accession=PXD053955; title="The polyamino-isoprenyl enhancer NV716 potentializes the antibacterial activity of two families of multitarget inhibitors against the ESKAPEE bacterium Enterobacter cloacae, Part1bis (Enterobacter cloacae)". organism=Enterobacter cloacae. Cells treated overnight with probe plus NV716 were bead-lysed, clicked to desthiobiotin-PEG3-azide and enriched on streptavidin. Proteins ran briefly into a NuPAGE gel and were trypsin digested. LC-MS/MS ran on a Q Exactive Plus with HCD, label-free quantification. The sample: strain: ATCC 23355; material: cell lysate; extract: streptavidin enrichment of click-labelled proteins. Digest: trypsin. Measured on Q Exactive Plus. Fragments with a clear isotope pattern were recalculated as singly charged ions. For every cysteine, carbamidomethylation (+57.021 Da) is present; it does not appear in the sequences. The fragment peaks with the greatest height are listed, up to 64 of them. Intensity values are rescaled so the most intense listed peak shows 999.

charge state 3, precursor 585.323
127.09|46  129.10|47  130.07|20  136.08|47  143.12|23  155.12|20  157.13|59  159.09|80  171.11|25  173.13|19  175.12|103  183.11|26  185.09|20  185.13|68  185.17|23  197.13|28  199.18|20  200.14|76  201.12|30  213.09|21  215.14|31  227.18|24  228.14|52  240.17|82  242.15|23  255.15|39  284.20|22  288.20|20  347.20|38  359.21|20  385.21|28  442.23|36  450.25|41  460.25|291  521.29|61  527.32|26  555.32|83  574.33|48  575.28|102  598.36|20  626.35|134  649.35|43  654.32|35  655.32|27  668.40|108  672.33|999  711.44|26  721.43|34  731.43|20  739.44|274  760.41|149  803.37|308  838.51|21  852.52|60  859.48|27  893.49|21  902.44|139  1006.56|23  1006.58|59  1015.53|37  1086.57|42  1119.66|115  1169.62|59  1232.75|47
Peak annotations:
y1 +R: 175.12
y3 +SP: 359.21
y4 +T: 460.25
y5 +D: 575.28
y6 +P: 672.33
y7 +M: 803.37
y8 +V: 902.44
y9 +L: 1015.53
y10 +A: 1086.57
b2 +IA: 185.13
b4 +AE: 385.21
b6 +LG: 555.32
b7 +I: 668.40
b8 +A: 739.44
b9 +L: 852.52
y2-NH3: 255.15
y6-H2O: 654.32
y6-NH3: 655.32
b8-H2O: 721.43
a2: 157.13
a6: 527.32
a8: 711.44
int. LG-CO: 143.12
int. LG: 171.11
int. SP: 185.09
int. PD: 213.09
int. GIA: 242.15
int. LGI: 284.20
Hits:
#1 IAAELGIALVMPDTSPR, 99%
Mods: none; Chemical formula: C77H132N20O24S; Calculated monoisotopic mass: 1752.9444 Da; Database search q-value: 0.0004; Order taken from the database: I1-A2, A3-E4, L5-G6, S15-P16